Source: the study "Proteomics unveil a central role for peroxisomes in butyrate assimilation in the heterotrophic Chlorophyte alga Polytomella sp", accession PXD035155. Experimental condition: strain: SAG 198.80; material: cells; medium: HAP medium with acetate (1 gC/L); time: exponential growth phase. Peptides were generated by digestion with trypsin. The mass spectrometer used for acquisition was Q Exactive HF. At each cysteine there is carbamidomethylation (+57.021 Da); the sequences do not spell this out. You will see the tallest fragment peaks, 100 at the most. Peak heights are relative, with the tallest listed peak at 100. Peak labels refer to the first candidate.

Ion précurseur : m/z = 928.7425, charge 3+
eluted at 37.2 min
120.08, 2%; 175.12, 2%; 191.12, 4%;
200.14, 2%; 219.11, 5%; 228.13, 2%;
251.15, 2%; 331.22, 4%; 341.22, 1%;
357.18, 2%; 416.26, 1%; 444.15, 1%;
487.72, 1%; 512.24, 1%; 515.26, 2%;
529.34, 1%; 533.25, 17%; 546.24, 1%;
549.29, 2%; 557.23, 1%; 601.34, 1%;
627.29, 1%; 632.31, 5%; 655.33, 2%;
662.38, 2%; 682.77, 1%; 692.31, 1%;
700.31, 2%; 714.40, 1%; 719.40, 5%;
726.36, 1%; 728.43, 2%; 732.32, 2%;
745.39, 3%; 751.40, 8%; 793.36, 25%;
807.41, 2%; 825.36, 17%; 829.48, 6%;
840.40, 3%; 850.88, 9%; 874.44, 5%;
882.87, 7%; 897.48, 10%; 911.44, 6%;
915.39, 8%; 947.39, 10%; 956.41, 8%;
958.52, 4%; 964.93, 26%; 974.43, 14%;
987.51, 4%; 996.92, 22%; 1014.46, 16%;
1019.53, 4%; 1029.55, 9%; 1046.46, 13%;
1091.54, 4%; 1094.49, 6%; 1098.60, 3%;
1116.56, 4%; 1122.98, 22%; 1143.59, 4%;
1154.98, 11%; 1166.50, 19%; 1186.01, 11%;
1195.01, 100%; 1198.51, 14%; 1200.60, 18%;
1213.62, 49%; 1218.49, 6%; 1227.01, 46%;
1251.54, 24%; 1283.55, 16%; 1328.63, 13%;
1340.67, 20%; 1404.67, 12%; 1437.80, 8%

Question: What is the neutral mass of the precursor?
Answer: 2783.206 Da = 3 × (m/z − 1.00728).

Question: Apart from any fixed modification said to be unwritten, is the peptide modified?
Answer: Yes. To be listed: oxidation on M15.

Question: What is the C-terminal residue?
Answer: Arginine [R].

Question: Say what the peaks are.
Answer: y1 (175.12), y2 (331.22), y7 (974.43), y7²⁺ (487.72), y11²⁺ (682.77), y12²⁺ (732.32), y14²⁺ (825.36), y15²⁺ (882.87), y16²⁺ (947.39), y17²⁺ (996.92), y18²⁺ (1046.46), y20²⁺ (1154.98), y21²⁺ (1198.51), y22²⁺ (1227.01), y23²⁺ (1283.55), b2 (219.11), y6-H2O (793.36), y7-H2O (956.41), y12-CH4SO²⁺ (700.31), y16-CH4SO²⁺ (915.39), y17-CH4SO²⁺ (964.93), y18-CH4SO²⁺ (1014.46), y20-CH4SO²⁺ (1122.98), y21-CH4SO²⁺ (1166.50), y22-CH4SO²⁺ (1195.01), y22-NH3²⁺ (1218.49), b6-H2O (515.26), a2 (191.12), F immonium (120.08)

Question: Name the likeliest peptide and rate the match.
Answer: AFIGSGCVVEDSVVM[Oxidation]GADYYDSDRR [99%]

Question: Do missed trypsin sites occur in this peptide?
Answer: The count is 1, after R24.

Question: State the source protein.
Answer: glucose-1-phosphate adenylyltransferase (PPAR00522_LOCUS6179, A0A6U0V060, Polytomella parva), residues 443 to 467.

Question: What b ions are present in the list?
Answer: b2.